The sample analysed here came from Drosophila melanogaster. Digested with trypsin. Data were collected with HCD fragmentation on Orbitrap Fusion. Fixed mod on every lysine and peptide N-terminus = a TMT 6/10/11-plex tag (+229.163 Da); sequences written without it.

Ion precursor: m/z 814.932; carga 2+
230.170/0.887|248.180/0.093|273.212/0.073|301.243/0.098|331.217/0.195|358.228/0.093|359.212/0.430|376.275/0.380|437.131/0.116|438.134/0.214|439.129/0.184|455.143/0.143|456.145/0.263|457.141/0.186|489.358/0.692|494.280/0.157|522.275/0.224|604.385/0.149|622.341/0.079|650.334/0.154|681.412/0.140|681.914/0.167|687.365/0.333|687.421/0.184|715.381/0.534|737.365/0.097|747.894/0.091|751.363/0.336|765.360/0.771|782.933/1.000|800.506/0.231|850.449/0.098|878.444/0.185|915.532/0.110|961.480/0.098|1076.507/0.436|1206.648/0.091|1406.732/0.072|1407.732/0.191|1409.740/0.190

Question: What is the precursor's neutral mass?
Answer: 1627.849 Da, found by subtracting 1.00728 from the m/z and multiplying the difference by 2.

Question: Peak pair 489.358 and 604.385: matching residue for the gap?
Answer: The residue matching the gap of 115.027 is aspartate (D), residue mass 115.027.

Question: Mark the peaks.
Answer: 376.275 y1, 489.358 y2, 604.385 y3, 359.212 b1, 522.275 b2, 650.334 b3, 765.360 b4, 878.444 b5, 687.421 y4-CH4SO, 800.506 y5-CH4SO, 915.532 y6-CH4SO, 1206.648 y8-CH4SO, 961.480 b6-CH4SO, 1076.507 b7-CH4SO, 331.217 a1, 494.280 a2, 622.341 a3, 737.365 a4, 850.449 a5, 782.933 p-CH4SO++, 230.170 cleaved tag

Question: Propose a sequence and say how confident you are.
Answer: EYQDLM[+15.9949]DIK (0.99)

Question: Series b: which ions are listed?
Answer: b1, b2, b3, b4 and b5.